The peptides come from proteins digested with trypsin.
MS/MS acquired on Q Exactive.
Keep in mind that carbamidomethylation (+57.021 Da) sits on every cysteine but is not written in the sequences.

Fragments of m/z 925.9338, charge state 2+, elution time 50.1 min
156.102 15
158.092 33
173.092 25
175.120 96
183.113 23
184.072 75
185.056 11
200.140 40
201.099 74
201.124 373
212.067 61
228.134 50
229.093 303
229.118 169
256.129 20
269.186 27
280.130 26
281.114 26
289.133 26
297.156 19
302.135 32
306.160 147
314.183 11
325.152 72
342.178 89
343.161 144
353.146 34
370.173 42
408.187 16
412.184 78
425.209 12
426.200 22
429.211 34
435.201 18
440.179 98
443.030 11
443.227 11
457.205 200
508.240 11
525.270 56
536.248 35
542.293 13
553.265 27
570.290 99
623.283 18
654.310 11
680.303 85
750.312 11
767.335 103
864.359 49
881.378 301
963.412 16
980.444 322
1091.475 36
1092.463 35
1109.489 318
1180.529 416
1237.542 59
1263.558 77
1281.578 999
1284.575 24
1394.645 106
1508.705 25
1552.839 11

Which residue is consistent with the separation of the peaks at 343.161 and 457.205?
For a gap of 114.044, the match is asparagine (N), with residue mass 114.043.

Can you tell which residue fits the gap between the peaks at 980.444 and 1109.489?
The interval measures 129.045 and matches glutamate (E), residue mass 129.043.

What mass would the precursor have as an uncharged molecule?
Multiplying (m/z − 1.00728) by 2 gives a neutral mass of 1849.853 Da.

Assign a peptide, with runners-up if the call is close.
DINNITAEVNSGSTEMR
Confidence in the match: 99%

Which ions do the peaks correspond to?
175.120 y1; 306.160 y2; 435.201 y3; 536.248 y4; 623.283 y5; 680.303 y6; 767.335 y7; 881.378 y8; 980.444 y9; 1109.489 y10; 1180.529 y11; 1281.578 y12; 1394.645 y13; 1508.705 y14; 229.118 b2; 343.161 b3; 457.205 b4; 570.290 b5; 158.092 y1-NH3; 289.133 y2-NH3; 750.312 y7-NH3; 864.359 y8-NH3; 963.412 y9-NH3; 1091.475 y10-H2O; 1092.463 y10-NH3; 1263.558 y12-H2O; 325.152 b3-H2O; 440.179 b4-NH3; 553.265 b5-NH3; 654.310 b6-NH3; 201.124 a2; 429.211 a4; 542.293 a5; 173.092 internal TA; 200.140 internal IN-CO; 201.099 internal NN-CO; 228.134 internal IN; 229.093 internal NN; 302.135 internal TAE; 342.178 internal INN; 443.227 internal NNIT